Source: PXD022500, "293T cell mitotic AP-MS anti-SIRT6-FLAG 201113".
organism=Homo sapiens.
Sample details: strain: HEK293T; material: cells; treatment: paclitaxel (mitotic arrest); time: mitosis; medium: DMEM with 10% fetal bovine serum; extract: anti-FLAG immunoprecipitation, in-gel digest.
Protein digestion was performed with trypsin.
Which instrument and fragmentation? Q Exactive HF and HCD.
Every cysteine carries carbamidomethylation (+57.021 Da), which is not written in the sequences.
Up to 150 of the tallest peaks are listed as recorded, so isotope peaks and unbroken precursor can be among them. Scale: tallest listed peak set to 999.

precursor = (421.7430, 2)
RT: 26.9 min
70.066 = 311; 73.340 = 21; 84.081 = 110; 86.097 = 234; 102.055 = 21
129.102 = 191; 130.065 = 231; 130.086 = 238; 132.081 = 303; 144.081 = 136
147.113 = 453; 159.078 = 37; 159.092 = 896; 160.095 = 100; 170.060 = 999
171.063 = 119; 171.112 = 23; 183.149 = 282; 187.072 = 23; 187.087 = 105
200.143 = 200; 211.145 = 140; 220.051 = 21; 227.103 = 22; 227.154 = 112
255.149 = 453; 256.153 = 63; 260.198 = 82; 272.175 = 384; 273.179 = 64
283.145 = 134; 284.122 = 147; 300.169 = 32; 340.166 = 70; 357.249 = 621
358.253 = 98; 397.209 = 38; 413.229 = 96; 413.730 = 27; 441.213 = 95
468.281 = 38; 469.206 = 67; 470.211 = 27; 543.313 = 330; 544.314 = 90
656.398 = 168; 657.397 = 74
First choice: WLGEPIK (0.99)
Elemental formula: C41H63N9O10 | Monoisotopic mass: 841.4698 Da | Matched intensity: 63% | From protein: Protein arginine N-methyltransferase 5 (PRMT5, O14744) | Protein positions: 221-227 | Residues the ladder does not order: G3-E4
Annotated peaks: {"159.092": "immonium W", "357.249": "y3", "147.113": "y1", "272.175": "a2", "543.313": "y5", "70.066": "immonium P", "183.149": "PI-CO internal", "130.086": "y1-NH3", "86.097": "immonium L/I", "129.102": "y1-H2O", "656.398": "y6", "284.122": "GEP internal", "211.145": "PI internal", "84.081": "immonium K-NH3", "160.095": "immonium W+i", "358.253": "y3+i", "413.229": "prec-NH3^2", "544.314": "y5+i", "260.198": "y2", "657.397": "y6+i", "273.179": "a2+i", "397.209": "LGEP internal", "468.281": "y4-H2O", "159.078": "GE-CO internal", "300.169": "b2", "413.730": "prec-NH3^2+i", "171.112": "LG internal", "187.072": "GE internal", "227.103": "EP internal", "102.055": "immonium E"}